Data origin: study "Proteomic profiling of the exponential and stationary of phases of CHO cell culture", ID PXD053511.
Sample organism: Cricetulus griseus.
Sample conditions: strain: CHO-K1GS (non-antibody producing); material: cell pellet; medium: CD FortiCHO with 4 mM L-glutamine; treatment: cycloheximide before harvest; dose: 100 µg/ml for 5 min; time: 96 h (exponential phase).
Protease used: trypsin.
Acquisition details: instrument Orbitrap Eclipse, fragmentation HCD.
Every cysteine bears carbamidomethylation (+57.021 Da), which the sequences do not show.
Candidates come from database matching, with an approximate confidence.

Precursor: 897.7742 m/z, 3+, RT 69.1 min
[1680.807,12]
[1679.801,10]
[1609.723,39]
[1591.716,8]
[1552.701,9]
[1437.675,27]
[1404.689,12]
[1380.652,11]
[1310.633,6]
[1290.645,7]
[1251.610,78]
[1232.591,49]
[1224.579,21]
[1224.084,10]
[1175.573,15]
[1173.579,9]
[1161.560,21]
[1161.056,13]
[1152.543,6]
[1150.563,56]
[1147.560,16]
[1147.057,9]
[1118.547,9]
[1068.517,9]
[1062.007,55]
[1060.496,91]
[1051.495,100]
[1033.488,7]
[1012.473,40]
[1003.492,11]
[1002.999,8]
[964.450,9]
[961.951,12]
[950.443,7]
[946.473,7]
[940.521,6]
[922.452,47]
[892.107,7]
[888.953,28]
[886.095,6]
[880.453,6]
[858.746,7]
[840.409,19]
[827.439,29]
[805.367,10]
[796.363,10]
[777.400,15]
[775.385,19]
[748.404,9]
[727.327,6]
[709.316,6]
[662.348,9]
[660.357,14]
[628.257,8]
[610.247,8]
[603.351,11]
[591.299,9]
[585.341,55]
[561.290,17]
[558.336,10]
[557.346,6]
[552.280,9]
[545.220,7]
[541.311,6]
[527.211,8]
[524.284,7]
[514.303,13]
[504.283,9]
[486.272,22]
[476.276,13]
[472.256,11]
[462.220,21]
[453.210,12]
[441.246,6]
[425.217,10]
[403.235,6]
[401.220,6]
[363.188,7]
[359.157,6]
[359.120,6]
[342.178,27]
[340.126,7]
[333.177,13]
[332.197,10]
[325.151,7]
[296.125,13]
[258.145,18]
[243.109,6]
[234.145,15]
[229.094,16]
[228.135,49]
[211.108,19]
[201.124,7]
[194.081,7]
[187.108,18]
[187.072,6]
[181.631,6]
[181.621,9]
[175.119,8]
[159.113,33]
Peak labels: 234.145 = y2 +SK | 363.188 = y3 +E | 476.276 = y4 +I | 591.299 = y5 +D | 1060.496 = y9 | 1173.579 = y10 +L | 1310.633 = y11 +H | 1679.801 = y15 | 840.409 = y15++ | 961.951 = y17++ +EN | 1012.473 = y18++ +T | 1062.007 = y19++ +V | 1118.547 = y20++ +I | 1147.057 = y21++ +G | 1175.573 = y22++ +G | 1232.591 = y23++ +N | 228.135 = b2 +VQ | 342.178 = b3 +N | 1224.084 = y23-NH3++ | 211.108 = b2-NH3 | 325.151 = b3-NH3 | 552.280 = b6-NH3 | 880.453 = b9-H2O | 229.094 = int. NGG | 1147.560 = y21++ iso1 | 1224.579 = y23-NH3++ iso1 | 1680.807 = y15 iso1
Candidate peptides:
1. VQNGGIVTENPASNHLPGWEDIESK, 99%
Modifications: none
Monoisotopic mass: 2690.2936 Da
Mass error: +2.7 ppm
Matched intensity: 34%
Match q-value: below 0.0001
From protein: Thiamine transporter 1 (Slc19a2, A0A8C2MPP1)
Organism: Cricetulus griseus
Observed mass: 2690.301 Da
Order not shown by the fragments: V1-Q2, E9-N10, P11-N14, P17-E20, S24-K25
Likely co-fragmented peptide: SVGDGETVEFDVVEGEK [z=2] - 187.108 = b2 | 333.177 = y3 | 359.157 = b4 | 462.220 = y4 | 545.220 = b6 | 561.290 = y5 | 660.357 = y6 | 775.385 = y7 | 922.452 = y8 | 1051.495 = y9 | 1150.563 = y10 | 1251.610 = y11 | 1380.652 = y12 | 1437.675 = y13 | 1552.701 = y14 | 1609.723 = y15